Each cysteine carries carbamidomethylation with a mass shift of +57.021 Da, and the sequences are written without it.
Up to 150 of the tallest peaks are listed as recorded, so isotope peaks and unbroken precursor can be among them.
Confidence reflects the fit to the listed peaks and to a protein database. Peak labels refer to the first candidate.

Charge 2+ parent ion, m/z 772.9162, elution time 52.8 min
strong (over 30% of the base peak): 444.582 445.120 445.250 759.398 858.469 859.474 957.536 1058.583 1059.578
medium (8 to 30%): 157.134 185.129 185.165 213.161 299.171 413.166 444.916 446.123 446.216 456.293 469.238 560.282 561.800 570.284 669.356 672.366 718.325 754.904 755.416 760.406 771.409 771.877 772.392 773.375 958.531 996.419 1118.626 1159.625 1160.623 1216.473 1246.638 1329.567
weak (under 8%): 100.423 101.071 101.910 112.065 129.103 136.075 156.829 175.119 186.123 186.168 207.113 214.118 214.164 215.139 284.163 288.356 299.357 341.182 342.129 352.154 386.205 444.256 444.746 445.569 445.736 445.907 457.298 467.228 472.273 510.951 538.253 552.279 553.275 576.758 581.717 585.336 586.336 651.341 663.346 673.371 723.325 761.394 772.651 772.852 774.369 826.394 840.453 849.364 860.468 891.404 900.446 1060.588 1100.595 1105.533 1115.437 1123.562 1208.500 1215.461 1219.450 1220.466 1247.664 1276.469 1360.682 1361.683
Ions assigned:
* 175.119 = y1 +R
* 456.293 = y4 +PLA
* 585.336 = y5 +E
* 672.366 = y6 +S
* 759.398 = y7 +S
* 858.469 = y8 +V
* 957.536 = y9 +V
* 1058.583 = y10 +T
* 1159.625 = y11 +T
* 185.129 = b2 +AI
* 299.171 = b3 +N
* 386.205 = b4 +S
* 840.453 = y8-H2O
* 469.238 = b5-H2O
* 570.284 = b6-H2O
* 669.356 = b7-H2O
* 157.134 = a2
* 457.298 = y4 iso1
* 586.336 = y5 iso1
* 673.371 = y6 iso1
* 760.406 = y7 iso1
* 859.474 = y8 iso1
* 958.531 = y9 iso1
* 1059.578 = y10 iso1
* 1060.588 = y10 iso2
* 1160.623 = y11 iso1
Putative IDs:
1. AINSTTVVSSEPLAR, very high, 99%
Modified residues: none
Mass error: -1.8 ppm
Explained intensity: 43%
Bonds covered: 11 of 14
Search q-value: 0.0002
Protein's organism: Rattus norvegicus
Measured neutral mass: 1543.818 Da
Stretches of unproven order: A1-I2, P12-A14

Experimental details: Derived from Rattus norvegicus. Experimental condition: strain: Sprague-Dawley; material: primary hippocampal neurons; extract: streptavidin pull-down of biotinylated proteins. Protease used: trypsin. Which fragmentation method? HCD.